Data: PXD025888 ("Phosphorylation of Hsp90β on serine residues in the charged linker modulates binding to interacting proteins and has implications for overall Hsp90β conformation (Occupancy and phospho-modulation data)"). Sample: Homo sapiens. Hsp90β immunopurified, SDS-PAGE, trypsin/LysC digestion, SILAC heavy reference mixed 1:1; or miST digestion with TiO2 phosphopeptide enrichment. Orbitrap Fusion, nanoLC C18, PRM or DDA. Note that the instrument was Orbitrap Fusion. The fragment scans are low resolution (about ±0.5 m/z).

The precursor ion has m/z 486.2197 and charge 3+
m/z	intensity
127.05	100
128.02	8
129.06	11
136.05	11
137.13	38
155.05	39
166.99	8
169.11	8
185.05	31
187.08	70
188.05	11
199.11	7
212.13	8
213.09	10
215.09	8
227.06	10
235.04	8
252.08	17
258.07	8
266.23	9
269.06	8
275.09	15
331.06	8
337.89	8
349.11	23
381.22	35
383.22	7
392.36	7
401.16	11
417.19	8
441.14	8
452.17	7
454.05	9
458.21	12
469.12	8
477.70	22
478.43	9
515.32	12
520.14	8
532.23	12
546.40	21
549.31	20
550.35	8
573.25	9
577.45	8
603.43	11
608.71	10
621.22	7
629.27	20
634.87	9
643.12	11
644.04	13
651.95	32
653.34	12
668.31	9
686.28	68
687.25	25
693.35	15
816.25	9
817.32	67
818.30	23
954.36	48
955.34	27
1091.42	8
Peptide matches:
1) GPPNHHMGPMSER[Label:13C(6)15N(4)] (very strong)
Mods: a heavy SILAC label on R13
Elemental formula: C53[13C]6H91N17[15N]4O18S2
Monoisotopic mass: 1455.6375 Da
Bond coverage: 10 of 12
Protein match: pre-mRNA 3' end processing protein WDR33 (WDR33, Q9C0J8)
Protein positions: 961-973
What each peak is:
127.05	100	a_2
128.02	8	?
129.06	11	?
136.05	11	?
137.13	38	b_2-H2O
155.05	39	b_2
166.99	8	y_1-H2O
169.11	8	?
185.05	31	y_1
187.08	70	?
188.05	11	?
199.11	7	?
212.13	8	?
213.09	10	?
215.09	8	?
227.06	10	?
235.04	8	b_3-NH3
252.08	17	b_3
258.07	8	?
266.23	9	?
269.06	8	?
275.09	15	?
331.06	8	?
337.89	8	?
349.11	23	b_4-NH3
381.22	35	?
383.22	7	y_3-H2O
392.36	7	?
401.16	11	y_3
417.19	8	?
441.14	8	?
452.17	7	?
454.05	9	?
458.21	12	?
469.12	8	?
477.70	22	y_8(2+)
478.43	9	?
515.32	12	?
520.14	8	?
532.23	12	y_4
546.40	21	y_9(2+)
549.31	20	?
550.35	8	?
573.25	9	?
577.45	8	?
603.43	11	y_10(2+)
608.71	10	?
621.22	7	?
629.27	20	y_5
634.87	9	?
643.12	11	?
644.04	13	?
651.95	32	y_11(2+)
653.34	12	?
668.31	9	y_6-H2O
686.28	68	y_6
687.25	25	y_6 13C
693.35	15	?
816.25	9	?
817.32	67	y_7
818.30	23	y_7 13C
954.36	48	y_8
955.34	27	y_8 13C
1091.42	8	y_9